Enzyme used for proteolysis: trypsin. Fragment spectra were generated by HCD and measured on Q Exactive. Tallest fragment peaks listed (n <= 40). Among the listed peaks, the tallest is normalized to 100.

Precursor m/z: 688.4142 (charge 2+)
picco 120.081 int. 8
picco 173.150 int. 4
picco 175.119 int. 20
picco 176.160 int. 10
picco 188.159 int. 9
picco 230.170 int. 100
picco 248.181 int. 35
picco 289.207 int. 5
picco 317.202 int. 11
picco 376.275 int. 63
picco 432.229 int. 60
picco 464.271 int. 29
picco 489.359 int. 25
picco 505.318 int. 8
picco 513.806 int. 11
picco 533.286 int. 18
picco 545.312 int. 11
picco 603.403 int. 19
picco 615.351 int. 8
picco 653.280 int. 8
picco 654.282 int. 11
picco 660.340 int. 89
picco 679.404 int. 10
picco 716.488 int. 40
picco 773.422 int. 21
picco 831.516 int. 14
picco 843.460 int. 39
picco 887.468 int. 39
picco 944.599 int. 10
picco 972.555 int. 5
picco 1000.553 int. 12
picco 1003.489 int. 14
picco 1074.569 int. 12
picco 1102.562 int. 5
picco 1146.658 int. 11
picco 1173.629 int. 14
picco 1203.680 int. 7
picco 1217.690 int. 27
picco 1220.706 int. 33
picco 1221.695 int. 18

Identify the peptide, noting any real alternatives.
[+229.1629]-SDIDLNLK[+229.1629] - almost certain

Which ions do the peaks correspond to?
* 230.170 = tag ion
* 660.340 = b4
* 376.275 = y1
* 432.229 = b2
* 716.488 = y4
* 887.468 = b6
* 489.359 = y2
* 773.422 = b5
* 603.403 = y3
* 831.516 = y5
* 1000.553 = b7
* 545.312 = b3
* 317.202 = b1
* 944.599 = y6
* 679.404 = parent-H2O++
* 972.555 = a7
* 289.207 = a1

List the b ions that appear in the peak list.
b1, b2, b3, b4, b5, b6 and b7.